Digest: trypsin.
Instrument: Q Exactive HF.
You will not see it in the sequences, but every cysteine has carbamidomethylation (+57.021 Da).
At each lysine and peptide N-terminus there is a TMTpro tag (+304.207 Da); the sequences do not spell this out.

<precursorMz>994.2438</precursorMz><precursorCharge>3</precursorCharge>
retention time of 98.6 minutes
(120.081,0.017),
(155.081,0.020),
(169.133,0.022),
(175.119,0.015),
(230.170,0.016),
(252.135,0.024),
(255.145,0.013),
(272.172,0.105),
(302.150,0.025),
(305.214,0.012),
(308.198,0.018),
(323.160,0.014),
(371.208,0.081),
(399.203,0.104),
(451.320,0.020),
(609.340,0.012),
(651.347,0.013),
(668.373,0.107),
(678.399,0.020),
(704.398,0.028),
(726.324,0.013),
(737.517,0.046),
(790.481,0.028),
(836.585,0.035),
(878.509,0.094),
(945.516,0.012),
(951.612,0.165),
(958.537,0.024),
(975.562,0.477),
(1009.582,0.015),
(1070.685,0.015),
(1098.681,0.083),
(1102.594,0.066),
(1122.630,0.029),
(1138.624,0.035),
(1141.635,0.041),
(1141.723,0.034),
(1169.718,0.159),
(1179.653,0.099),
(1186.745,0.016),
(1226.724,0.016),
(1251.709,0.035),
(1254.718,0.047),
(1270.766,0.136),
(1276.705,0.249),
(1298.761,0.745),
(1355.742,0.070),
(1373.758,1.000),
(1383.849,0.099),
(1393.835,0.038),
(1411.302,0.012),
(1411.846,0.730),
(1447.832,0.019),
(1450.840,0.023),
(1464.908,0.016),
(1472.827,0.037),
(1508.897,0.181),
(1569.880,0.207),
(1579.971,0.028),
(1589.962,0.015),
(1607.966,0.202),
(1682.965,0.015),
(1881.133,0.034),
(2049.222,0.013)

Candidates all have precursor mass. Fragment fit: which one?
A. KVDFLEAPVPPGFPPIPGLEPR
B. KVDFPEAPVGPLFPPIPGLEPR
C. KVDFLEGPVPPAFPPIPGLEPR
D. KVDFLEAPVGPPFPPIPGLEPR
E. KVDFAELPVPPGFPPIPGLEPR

E: KVDFAELPVPPGFPPIPGLEPR.

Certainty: secure, 99%
Peak assignments:
| m/z | ion |
|---|---|
| 1373.758 | y13 |
| 1298.761 | b6 |
| 1411.846 | b7 |
| 975.562 | y9 |
| 1276.705 | y12 |
| 1569.880 | y15 |
| 1607.966 | b9 |
| 1508.897 | b8 |
| 951.612 | b3 |
| 1169.718 | b5 |
| 1270.766 | a6 |
| 668.373 | y6 |
| 272.172 | y2 |
| 399.203 | int. PPGF |
| 1179.653 | y11 |
| 1383.849 | a7 |
| 878.509 | y8 |
| 1098.681 | b4 |
| 1355.742 | y13-H2O |
| 737.517 | b1 |
| 1393.835 | b7-H2O |
| 1472.827 | y14 |
| 836.585 | b2 |
| 1141.723 | a5 |
| 1122.630 | y10 |
| 1579.971 | a9 |
| 302.150 | int. PGF |
| 252.135 | int. PPG |
| 958.537 | y9-NH3 |
| 155.081 | int. PG |
| 308.198 | int. PPI |
| 120.081 | Imm-F |
| 1682.965 | y16 |
| 1589.962 | b9-H2O |
| 1070.685 | a4 |
| 175.119 | y1 |
| 651.347 | y6-NH3 |
| 255.145 | y2-NH3 |
| 305.214 | whole tag |
| 609.340 | int. PGFPPI |